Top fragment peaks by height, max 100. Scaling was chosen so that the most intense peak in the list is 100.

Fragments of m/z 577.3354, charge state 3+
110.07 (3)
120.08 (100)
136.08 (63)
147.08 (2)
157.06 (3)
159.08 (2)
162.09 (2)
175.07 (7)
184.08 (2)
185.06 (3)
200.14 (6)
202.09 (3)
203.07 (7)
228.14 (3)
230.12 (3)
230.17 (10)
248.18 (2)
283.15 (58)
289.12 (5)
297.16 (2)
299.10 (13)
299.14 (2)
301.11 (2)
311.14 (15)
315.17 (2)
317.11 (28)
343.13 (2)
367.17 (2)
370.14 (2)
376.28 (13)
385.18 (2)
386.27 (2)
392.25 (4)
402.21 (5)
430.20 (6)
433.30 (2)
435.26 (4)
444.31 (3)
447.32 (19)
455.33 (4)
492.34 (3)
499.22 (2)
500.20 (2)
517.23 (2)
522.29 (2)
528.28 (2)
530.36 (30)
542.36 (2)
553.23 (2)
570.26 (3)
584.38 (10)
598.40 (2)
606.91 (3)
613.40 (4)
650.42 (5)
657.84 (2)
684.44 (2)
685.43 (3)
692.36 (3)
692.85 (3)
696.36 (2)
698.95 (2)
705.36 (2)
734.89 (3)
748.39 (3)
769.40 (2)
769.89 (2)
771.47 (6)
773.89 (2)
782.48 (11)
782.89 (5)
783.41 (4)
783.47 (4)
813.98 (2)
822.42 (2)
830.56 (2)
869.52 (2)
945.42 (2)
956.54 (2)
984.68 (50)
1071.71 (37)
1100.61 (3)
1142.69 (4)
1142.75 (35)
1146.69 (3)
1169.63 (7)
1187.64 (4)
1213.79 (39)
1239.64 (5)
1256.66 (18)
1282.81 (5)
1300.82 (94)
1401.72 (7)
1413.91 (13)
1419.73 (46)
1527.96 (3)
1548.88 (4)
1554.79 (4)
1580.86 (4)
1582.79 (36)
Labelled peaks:
y1 +K(tmt)	376.28
y2 +G	433.30
y3 +P	530.36
y4++ +K(tmt)	444.31
y5 +P	984.68
y6 +S	1071.71
y7 +A	1142.75
y8 +A	1213.79
y9 +S	1300.82
y10 +L	1413.91
y11 +N	1527.96
b2 +DS	203.07
b3 +N	317.11
b4 +L	430.20
b5 +S	517.23
y9-H2O	1282.81
b2-H2O	185.06
b3-H2O	299.10
b6-H2O	570.26
a2	175.07
a3	289.12
a4	402.21
internal SA	159.08
internal SN-H2O	184.08
internal NL-CO	200.14
internal SN	202.09
internal NL	228.14
internal SAA	230.12
internal PK(tmt)	455.33
internal SPK(tmt)	542.36
intact tag	230.17
Best candidate: DSNLSAASPK(tmt)PGK(tmt)
How sure: very strong
Modifications: a TMT 6/10/11-plex tag on K10 and a TMT 6/10/11-plex tag on K13
Calculated monoisotopic mass: 1728.9776 Da
Explained intensity: 45%
Backbone bonds with an ion: 11 of 12
Protein's organism: Mus musculus

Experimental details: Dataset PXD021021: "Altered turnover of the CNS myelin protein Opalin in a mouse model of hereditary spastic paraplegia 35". Source organism: Mus musculus. Sample conditions: material: brain myelin; mixed conditions: wild type and FA2H knockout at 6, 13 and 17 months. Proteolysis was carried out with trypsin. Source instrument: LTQ Orbitrap Velos. Processing: isotope clusters collapsed and converted to charge 1; other peaks left as measured.